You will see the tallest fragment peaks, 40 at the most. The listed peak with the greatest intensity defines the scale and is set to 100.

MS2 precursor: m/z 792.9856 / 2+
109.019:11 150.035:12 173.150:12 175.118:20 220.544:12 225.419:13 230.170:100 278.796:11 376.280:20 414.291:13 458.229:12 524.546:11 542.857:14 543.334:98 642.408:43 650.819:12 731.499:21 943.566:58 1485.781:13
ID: (+229.16)-LAEVPDLLEK(+229.16)
Confidence: very high
Intensity explained: 70%
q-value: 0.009
From protein: Receptor tyrosine-protein kinase erbB-3 (ERBB3, P21860)
Residues whose order the peaks leave open: L1-A2, P5-D6, L7-E9
Fragment matches: 376.280 -> y1 | 731.499 -> y4 | 943.566 -> y6 | 414.291 -> b2 | 543.334 -> b3 | 642.408 -> b4 | 230.170 -> whole tag

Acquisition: This sample is of Homo sapiens origin. Protein cleavage by trypsin.